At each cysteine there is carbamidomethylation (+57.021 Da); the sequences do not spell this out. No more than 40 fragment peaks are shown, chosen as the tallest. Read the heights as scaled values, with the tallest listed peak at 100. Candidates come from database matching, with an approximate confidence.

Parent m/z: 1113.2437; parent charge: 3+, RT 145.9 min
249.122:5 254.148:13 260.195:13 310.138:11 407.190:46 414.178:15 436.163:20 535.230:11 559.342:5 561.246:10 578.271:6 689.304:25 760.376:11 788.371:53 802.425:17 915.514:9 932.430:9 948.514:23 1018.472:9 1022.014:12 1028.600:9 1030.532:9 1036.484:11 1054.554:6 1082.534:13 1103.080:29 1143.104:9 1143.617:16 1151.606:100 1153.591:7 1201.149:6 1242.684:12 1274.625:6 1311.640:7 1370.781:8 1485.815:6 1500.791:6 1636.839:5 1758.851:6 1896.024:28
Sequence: TFPGVCFQVPPPDPEAIDKVDLLGGELADIK
Match probability: 99%
Other contenders: -
Formula: C152H237N35O47S; Calculated mass: 3336.6952 Da; Intensity explained: 76%; Bond coverage: 15 of 30; Protein match: Envoplakin a (evpla, A0A671YGU6); Order not shown by the fragments: T1-F2, P3-Q8, P12-D13, P14-I17, G24-E26, L27-D29, I30-K31
Ions assigned:
249.12: b2
254.15: internal PGV
260.20: y2
310.14: internal PPD
407.19: internal PPPD
414.18: internal PGVC
436.16: internal CFQ
535.23: internal VCFQ
559.34: y5
561.25: internal PGVCF
689.30: internal PGVCFQ
802.43: y8
915.51: y9
948.51: y18++
1018.47: b9-H2O
1028.60: y10
1030.53: y29+++
1036.48: b9
1054.55: y20++
1103.08: y21++
1143.62: y11
1151.61: y22++
1201.15: y23++
1242.68: y12
1370.78: y13
1485.82: y14
1896.02: y18

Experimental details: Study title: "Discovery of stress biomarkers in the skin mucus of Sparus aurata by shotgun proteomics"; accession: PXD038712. The sample analysed here came from Sparus aurata. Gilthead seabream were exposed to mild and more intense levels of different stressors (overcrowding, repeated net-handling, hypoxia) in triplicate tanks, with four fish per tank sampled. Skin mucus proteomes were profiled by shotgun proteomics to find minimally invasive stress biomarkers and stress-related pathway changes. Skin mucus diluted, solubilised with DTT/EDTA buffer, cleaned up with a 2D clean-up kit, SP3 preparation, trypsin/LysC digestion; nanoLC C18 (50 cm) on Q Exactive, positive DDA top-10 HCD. Conditions of this sample: material: skin mucus; treatment: hypoxia. Protease: trypsin. The experiment used Q Exactive as its mass spectrometer.